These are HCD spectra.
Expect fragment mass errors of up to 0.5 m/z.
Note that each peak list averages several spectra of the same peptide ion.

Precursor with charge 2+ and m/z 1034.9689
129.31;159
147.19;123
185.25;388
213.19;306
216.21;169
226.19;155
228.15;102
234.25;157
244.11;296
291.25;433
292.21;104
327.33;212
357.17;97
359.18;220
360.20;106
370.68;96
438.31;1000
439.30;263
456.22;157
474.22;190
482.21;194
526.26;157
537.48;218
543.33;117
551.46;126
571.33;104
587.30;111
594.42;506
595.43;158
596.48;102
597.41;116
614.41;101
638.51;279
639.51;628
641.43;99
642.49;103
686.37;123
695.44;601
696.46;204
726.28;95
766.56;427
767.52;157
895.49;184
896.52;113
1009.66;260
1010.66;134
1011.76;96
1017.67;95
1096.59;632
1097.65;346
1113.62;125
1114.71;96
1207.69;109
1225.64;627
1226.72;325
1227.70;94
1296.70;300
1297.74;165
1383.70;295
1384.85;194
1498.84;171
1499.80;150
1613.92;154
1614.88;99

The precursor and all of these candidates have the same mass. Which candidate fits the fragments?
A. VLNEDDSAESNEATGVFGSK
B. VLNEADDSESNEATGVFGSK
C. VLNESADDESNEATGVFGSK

A
The matched b and y ions number 21 for A, 17 for B and 18 for C.

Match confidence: 99%
Peak labels: {"y1": 147.19, "a2": 185.25, "b2": 213.19, "y2-H2O": 216.21, "y2": 234.25, "y3": 291.25, "b3": 327.33, "y4": 438.31, "b4": 456.22, "y5": 537.48, "a5": 543.33, "b5": 571.33, "y6": 594.42, "y6 M+1": 595.43, "b6": 686.37, "y7": 695.44, "y7 M+1": 696.46, "y8": 766.56, "y8 M+1": 767.52, "y9": 895.49, "y9 M+1": 896.52, "y10": 1009.66, "y10 M+1": 1010.66, "y11": 1096.59, "y11 M+1": 1097.65, "y12-H2O": 1207.69, "y12": 1225.64, "y12 M+1": 1226.72, "y13": 1296.70, "y13 M+1": 1297.74, "y14": 1383.70, "y14 M+1": 1384.85, "y15": 1498.84, "y15 M+1": 1499.80}